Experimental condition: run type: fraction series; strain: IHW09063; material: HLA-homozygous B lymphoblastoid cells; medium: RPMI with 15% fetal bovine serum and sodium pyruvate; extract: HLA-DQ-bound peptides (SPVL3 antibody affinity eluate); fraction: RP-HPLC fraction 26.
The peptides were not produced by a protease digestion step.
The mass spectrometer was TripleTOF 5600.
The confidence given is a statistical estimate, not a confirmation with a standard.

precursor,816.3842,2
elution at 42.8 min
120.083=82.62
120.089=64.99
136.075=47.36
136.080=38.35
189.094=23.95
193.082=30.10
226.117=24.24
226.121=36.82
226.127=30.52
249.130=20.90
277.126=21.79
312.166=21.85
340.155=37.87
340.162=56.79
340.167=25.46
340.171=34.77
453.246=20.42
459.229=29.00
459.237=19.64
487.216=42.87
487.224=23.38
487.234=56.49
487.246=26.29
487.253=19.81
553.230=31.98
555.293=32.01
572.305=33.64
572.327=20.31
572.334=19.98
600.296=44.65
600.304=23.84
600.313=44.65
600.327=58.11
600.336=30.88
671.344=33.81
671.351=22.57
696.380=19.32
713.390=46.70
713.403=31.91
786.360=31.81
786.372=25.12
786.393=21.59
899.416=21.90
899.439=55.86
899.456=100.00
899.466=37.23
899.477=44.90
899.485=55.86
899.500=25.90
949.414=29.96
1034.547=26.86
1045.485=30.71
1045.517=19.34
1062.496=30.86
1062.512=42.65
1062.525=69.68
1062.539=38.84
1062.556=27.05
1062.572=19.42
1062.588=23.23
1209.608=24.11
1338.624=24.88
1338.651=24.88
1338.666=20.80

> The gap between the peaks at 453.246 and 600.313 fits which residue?
A gap of 147.067 fits phenylalanine (F), residue mass 147.068.

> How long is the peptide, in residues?
The peptide is 14 residues long.

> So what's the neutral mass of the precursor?
1630.754 Da; that is (m/z − 1.00728) times 2.

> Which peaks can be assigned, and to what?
{"120.083": "Imm-F", "1062.525": "b9", "340.162": "internal PQN", "487.234": "internal PQNF", "136.075": "Imm-Y", "600.313": "b5", "899.466": "b8", "713.403": "b6", "1045.485": "b9-NH3", "193.082": "y2", "1338.624": "b11", "1209.608": "b10", "671.351": "internal PQNFIA", "453.246": "b4", "696.380": "b6-NH3"}

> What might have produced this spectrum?
1. IPQNFIADYFETSS [99%]

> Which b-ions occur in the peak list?
b4, b5, b6, b8, b9, b10 and b11.

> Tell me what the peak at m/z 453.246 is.
m/z 453.246 is identified as b4, representing the first 4 residues (IPQN), charge 1+.

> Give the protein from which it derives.
C-C motif chemokine 3-like 1 (CCL3L1, P16619), residues 43 to 56 (shared; other genes: 1).